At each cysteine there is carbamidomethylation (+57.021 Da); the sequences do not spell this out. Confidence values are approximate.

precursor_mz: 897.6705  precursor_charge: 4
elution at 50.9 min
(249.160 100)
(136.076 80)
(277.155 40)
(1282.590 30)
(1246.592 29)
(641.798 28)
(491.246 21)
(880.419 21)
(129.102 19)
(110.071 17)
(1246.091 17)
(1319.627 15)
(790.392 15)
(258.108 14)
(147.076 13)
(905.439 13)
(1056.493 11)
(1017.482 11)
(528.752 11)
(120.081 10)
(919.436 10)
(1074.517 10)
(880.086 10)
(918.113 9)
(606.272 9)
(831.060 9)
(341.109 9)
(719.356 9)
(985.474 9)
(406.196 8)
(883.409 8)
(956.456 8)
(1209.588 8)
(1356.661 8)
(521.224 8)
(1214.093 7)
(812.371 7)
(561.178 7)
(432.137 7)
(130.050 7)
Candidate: YLEDNSDLFSEQLSHPM[Oxidation]VAIPEHEALDSKEQ
How sure: 0.99
Other candidates: n/a
Modified residues: oxidation on M17
Formula: C155H235N39O57S
Calculated mass: 3586.6410 Da
Precursor mass error: +3.3 ppm
Cleavages seen: 15 of 30
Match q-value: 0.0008
Organism: Homo sapiens
Residues the ladder does not order: Y1-L2, N5-L8, S10-L13, S14-H15, P16-I20, P21-E22, S28-E30
What each peak is: a2 at 249.16 | immonium Y at 136.08 | b2 at 277.16 | y11 at 1282.59 | y22(2+) isotope at 1246.59 | y11(2+) at 641.80 | y4 at 491.25 | y23(3+) isotope at 880.42 | immonium H at 110.07 | y22(2+) at 1246.09 | y23(2+) at 1319.63 | y7 at 790.39 | y2-H2O at 258.11 | y1 at 147.08 | y16(2+) at 905.44 | y9 at 1056.49 | y18(2+) at 1017.48 | y9(2+) at 528.75 | immonium F at 120.08 | y8 at 919.44 | y23(3+) at 880.09 | y5 at 606.27 | y22(3+) at 831.06 | y6 at 719.36 | b3 at 406.20 | b4 at 521.22 | y22-CH4SO(2+) at 1214.09 | int(DNSD) at 432.14 | y1-NH3 at 130.05

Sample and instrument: The sample was obtained from Homo sapiens. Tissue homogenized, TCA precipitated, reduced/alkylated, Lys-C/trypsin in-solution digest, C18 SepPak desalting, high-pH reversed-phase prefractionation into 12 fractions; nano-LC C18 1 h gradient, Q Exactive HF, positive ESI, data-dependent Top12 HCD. Protease for the digest: trypsin. Tandem mass spectra were obtained by HCD.